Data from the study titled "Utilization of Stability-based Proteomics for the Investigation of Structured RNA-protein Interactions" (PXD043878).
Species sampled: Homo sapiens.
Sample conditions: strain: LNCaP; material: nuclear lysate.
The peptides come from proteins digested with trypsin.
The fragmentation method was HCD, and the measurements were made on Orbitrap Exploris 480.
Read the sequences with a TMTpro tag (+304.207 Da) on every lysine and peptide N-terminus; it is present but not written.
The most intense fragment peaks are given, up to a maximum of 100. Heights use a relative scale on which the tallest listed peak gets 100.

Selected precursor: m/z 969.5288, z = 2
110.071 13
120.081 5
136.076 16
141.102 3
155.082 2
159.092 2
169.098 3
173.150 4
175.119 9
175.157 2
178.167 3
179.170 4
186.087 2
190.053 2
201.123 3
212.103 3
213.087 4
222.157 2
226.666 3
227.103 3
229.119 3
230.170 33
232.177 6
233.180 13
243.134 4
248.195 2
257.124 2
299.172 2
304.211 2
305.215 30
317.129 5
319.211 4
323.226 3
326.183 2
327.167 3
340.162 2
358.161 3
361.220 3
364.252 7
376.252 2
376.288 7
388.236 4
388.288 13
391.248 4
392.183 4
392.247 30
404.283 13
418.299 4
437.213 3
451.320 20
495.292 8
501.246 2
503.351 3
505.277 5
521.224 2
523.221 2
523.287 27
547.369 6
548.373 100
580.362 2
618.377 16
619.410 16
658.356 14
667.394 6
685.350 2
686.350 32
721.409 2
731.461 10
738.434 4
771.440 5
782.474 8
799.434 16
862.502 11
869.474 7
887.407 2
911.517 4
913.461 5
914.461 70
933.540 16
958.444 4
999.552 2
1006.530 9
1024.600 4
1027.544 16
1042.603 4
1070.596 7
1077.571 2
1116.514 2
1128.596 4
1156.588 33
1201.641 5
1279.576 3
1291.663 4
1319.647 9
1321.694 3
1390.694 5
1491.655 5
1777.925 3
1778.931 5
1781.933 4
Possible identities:
* SMYLDIEYAPK [99%]
Modifications: only the fixed ones
Calculated monoisotopic mass: 1937.0465 Da
Matched intensity: 60%
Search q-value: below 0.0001
From protein: Neural cell adhesion molecule 2 (NCAM2, O15394)
Location: 392-402
Species: Homo sapiens
Neutral mass: 1937.043 Da
Residues whose order the peaks leave open: none
Fragment matches:
* 548.373 = y2
* 914.461 = b5
* 1156.588 = b7
* 686.350 = b3
* 392.247 = b1
* 305.215 = whole tag
* 523.287 = b2
* 451.320 = y1
* 619.410 = y3
* 136.076 = imm. Y
* 799.434 = b4
* 1027.544 = b6
* 658.356 = a3
* 1319.647 = b8
* 782.474 = y4
* 495.292 = a2
* 364.252 = a1
* 1390.694 = b9
* 505.277 = b2-H2O
* 771.440 = a4
* 911.517 = y5
* 1128.596 = a7
* 1024.600 = y6
* 1291.663 = a8
* 392.183 = int(YLD)
* 243.134 = int(IE)
* 169.098 = int(AP)
* 201.123 = int(LD-CO)
* 229.119 = int(LD)
* 141.102 = int(AP-CO)
* 358.161 = int(DIE)
* 521.224 = int(DIEY)
* 523.221 = int(MYLD)
* 999.552 = a6